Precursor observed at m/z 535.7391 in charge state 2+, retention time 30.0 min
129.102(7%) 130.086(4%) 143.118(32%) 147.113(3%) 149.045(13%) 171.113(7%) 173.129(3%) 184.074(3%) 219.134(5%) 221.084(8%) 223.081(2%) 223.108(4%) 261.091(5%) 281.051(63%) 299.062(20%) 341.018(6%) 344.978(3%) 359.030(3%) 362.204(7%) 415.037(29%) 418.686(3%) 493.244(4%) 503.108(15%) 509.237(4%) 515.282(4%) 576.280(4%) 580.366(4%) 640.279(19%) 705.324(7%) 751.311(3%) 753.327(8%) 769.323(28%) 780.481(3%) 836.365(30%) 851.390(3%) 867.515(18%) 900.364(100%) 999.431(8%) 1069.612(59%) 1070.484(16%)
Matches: {"AVMEMM(+15.99)SQK": 0.65, "AVMEM(+15.99)MSQK": 0.35}
The fragments leave the site open.
Source protein: Prefoldin subunit 5 (PFDN5, Q99471); Precursor neutral mass: 1069.464 Da
Fragment matches, taking the likeliest candidate:
129.102(7%)[y1-H2O] 130.086(4%)[y1-NH3] 143.118(32%)[a2] 147.113(3%)[y1] 149.045(13%)[none] 171.113(7%)[b2] 173.129(3%)[none] 184.074(3%)[none] 219.134(5%)[none] 221.084(8%)[none] 223.081(2%)[none] 223.108(4%)[none] 261.091(5%)[none] 281.051(63%)[none] 299.062(20%)[none] 341.018(6%)[none] 344.978(3%)[none] 359.030(3%)[none] 362.204(7%)[y3] 415.037(29%)[none] 418.686(3%)[none] 493.244(4%)[none] 503.108(15%)[none] 509.237(4%)[y4] 515.282(4%)[none] 576.280(4%)[y5-CH4SO] 580.366(4%)[none] 640.279(19%)[y5] 705.324(7%)[y6-CH4SO] 751.311(3%)[y6-H2O] 753.327(8%)[none] 769.323(28%)[y6] 780.481(3%)[none] 836.365(30%)[y7-CH4SO] 851.390(3%)[none] 867.515(18%)[none] 900.364(100%)[y7] 999.431(8%)[y8] 1069.612(59%)[none] 1070.484(16%)[none]

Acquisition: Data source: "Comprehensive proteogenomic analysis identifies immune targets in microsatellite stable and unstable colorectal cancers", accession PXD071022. The sample was obtained from Homo sapiens. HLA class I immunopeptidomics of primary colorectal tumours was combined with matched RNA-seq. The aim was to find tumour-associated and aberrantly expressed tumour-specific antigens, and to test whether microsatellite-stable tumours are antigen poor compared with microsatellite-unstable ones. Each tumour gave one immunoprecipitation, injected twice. Sample details: material: primary tumor tissue (colon); clinical group: gastrointestinal stromal tumor; extract: HLA class I peptides (W6/32 immunoprecipitation). Was there a digestion step? No, the peptides were measured without protease treatment. Instrument used: Orbitrap Ascend.